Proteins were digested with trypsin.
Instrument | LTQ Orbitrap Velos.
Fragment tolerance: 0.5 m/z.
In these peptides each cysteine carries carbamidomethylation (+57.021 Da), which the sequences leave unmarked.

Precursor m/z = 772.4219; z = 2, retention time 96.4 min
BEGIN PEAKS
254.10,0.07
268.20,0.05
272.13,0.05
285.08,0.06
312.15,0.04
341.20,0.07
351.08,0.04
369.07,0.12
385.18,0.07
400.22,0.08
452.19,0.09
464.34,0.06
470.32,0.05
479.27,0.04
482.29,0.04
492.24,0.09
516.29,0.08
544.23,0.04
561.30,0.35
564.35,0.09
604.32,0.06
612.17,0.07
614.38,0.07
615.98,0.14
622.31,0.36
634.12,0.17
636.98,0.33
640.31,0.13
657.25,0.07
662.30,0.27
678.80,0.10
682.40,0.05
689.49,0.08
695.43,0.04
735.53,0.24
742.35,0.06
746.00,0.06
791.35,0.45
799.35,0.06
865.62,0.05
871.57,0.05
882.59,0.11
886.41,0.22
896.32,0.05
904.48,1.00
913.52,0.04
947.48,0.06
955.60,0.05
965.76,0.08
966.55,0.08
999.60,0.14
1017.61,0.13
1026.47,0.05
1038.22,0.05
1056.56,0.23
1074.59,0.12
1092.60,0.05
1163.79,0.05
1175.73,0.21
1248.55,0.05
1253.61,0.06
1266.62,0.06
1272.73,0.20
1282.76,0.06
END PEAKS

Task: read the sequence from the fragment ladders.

The precursor's neutral mass is 1542.829 Da, given m/z 772.4219 and charge 2+.

y-ion ladder, read starting at the C-terminus, from H2O plus a proton (19.018):
y 464.34: +445.32 = a gap (residues unknown)
y 561.30: +96.96 = P
y 662.30: +101.00 = T
y 791.35: +129.05 = E
y 904.48: +113.13 = L/I
y 1017.61: +113.13 = L/I
y 1074.59: +56.98 = G
y 1175.73: +101.14 = T
y 1272.73: +97.00 = P
Remainder from the last y ion to MH+: 271.11 = a gap consistent with D + R

From a start of one proton (1.007), the b ions read from the N-terminal end:
b 272.13: +271.12 = a gap consistent with D + R
b 470.32: +198.19 = a gap consistent with P + T, or V + V
b 640.31: +169.99 = a gap consistent with A + V, or G + L/I
b 882.59: +242.28 = a gap consistent with E + L/I, or K/Q + N
b 1282.76: +400.17 = a gap (residues unknown)
Gap between the last b ion and the whole peptide (MH+, less water): 243.07 = a gap consistent with D + K/Q, or E + N, or G + W, or R + S

The complement of y 464.34 lies 202.26 from b 1282.76: a gap consistent with A + M, or D + S, or T + T

From these steps alone: {271.12}PTGLLETP{202.26}{243.07}. L = Leu or Ile.

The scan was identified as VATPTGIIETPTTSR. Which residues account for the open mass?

VAT accounts for the 271.12 gap (calc. 271.153).
TT accounts for the 202.26 gap (calc. 202.095).
SR accounts for the 243.07 gap (calc. 243.133).
Its calculated mass is 1542.825 Da, and the precursor gives 1542.829.

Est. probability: 99%
Annotated peaks:
254.10: b3-H2O
272.13: b3
341.20: a4
452.19: b5-H2O
464.34: y4
470.32: b5
544.23: y5-NH3
561.30: y5
622.31: b7-H2O
636.98: y12(2+)
640.31: b7
662.30: y6
735.53: b8-H2O
791.35: y7
882.59: b9
886.41: y8-H2O
904.48: y8
955.60: a10
999.60: y9-H2O
1017.61: y9
1056.56: y10-H2O
1074.59: y10
1175.73: y11
1272.73: y12
1282.76: b13